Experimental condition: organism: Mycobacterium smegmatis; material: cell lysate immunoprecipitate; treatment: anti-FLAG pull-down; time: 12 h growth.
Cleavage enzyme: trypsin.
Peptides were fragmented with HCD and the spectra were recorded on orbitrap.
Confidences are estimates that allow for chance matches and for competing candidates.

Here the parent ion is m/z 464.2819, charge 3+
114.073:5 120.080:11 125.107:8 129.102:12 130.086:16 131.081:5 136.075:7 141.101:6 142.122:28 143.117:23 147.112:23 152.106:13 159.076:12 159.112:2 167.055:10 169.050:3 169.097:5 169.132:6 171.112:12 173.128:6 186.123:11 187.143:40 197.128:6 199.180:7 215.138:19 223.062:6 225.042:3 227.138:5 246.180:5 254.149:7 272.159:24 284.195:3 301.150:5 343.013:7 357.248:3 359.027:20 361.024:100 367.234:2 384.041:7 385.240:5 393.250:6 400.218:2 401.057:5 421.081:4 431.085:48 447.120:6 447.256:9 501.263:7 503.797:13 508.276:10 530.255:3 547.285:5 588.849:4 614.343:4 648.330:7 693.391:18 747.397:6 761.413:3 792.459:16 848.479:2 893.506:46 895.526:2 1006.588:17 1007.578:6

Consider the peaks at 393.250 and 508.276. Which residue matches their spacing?
For a gap of 115.026, the match is aspartate (D), with residue mass 115.027.

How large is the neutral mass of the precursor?
First m/z − 1.00728, then × 3: 1389.824 Da.

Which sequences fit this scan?
LTGLITVK(cam)DFVK (90%)

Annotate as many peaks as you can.
120.08 is imm(F), 129.10 is y1-H2O, 130.09 is y1-NH3, 131.08 is int(TG-CO), 143.12 is int(GL-CO), 147.11 is y1, 159.08 is int(TG), 171.11 is int(GL), 187.14 is a2, 197.13 is y3++, 215.14 is b2, 246.18 is y2, 254.15 is b3-H2O, 272.16 is b3, 284.20 is int(GLI), 301.15 is int(K(cam)D), 357.25 is a4, 367.23 is b4-H2O, 385.24 is b4, 393.25 is y3, 400.22 is int(VK(cam)D), 447.26 is y7++, 501.26 is int(TVK(cam)D), 503.80 is y8++, 508.28 is y4, 547.29 is int(VK(cam)DF), 588.85 is y10++, 693.39 is y5, 792.46 is y6, 893.51 is y7, 1006.59 is y8

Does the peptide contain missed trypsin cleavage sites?
No site was missed.

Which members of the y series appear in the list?
y1, y2, y3, y4, y5, y6, y7, y8 and y10.

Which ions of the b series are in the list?
b2, b3 and b4.